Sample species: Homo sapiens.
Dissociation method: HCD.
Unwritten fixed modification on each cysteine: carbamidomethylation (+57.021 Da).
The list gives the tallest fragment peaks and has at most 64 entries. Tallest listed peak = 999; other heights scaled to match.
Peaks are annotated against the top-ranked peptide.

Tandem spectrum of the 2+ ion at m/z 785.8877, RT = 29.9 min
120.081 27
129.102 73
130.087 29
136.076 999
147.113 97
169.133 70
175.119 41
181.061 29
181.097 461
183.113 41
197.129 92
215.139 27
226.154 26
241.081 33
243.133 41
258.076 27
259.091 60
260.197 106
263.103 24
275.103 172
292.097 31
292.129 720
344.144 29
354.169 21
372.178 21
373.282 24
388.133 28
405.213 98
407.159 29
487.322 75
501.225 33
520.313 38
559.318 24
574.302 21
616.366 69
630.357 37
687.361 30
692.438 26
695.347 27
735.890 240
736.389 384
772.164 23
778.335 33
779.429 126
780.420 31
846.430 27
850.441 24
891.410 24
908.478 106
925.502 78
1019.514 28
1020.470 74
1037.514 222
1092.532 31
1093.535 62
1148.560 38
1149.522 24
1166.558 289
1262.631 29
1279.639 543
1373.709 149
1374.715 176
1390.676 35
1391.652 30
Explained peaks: 147.113 = y1 +K | 260.197 = y2 +L | 373.282 = y3 +L | 487.322 = y4 +N | 616.366 = y5 +E | 779.429 = y6 +Y | 908.478 = y7 +E | 1037.514 = y8 +E | 1166.558 = y9 +E | 1279.639 = y10 +L | 292.129 = b2 +YQ | 405.213 = b3 +L | 129.102 = y1-H2O | 130.087 = y1-NH3 | 1149.522 = y9-NH3 | 1390.676 = y11-NH3 | 695.347 = y11-H2O²⁺ | 275.103 = b2-NH3 | 215.139 = internal-LE-CO | 241.081 = internal-EE-H2O | 243.133 = internal-LE | 259.091 = internal-EE | 354.169 = internal-LEE-H2O | 372.178 = internal-LEE | 388.133 = internal-EEE | 407.159 = internal-YEN | 136.076 = imm Y
Candidate: YQLEEEYENLLK
Confidence: 0.99
Error: +2.9 ppm
Measured neutral mass: 1569.761 Da
Residues the ladder does not order: Y1-Q2